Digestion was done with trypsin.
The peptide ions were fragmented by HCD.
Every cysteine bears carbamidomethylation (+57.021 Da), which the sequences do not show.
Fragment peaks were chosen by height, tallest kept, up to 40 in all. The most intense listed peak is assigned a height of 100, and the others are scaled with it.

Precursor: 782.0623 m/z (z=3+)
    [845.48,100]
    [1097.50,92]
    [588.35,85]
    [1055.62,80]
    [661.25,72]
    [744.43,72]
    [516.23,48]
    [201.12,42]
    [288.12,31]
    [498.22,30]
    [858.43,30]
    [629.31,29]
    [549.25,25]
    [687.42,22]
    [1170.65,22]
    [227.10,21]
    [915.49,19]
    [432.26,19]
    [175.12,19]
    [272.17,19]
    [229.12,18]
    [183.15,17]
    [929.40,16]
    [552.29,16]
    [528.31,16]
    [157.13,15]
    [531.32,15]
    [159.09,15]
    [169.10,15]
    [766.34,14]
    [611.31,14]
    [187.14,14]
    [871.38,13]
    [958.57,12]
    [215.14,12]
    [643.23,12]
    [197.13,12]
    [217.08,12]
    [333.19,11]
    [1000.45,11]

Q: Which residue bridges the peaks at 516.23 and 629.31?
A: The residue matching the gap of 113.08 is leucine or isoleucine (L/I), residue mass 113.08.

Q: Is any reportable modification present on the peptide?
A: The answer is no.

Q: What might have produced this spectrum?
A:
- DLSEALPETSMDPITGVGVVASR: 0.99

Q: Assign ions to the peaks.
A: 175.12 y1+, 333.19 y3+, 432.26 y4+, 531.32 y5+, 588.35 y6+, 687.42 y7+, 744.43 y8+, 845.48 y9+, 958.57 y10+, 1055.62 y11+, 528.31 y11++, 1170.65 y12+, 858.43 y17++, 229.12 b2+, 516.23 b5+, 629.31 b6+, 498.22 b5-H2O+, 611.31 b6-H2O+, 201.12 a2+, 187.14 internal IT-CO, 197.13 internal IT-H2O, 215.14 internal IT, 217.08 internal SE, 227.10 internal PE, 288.12 internal SEA, 661.25 internal PETSMD

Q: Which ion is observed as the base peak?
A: The signal at m/z 845.48 is annotated y9+: the last 9 residues (TGVGVVASR), charge 1+.

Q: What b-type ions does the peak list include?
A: b2, b5 and b6.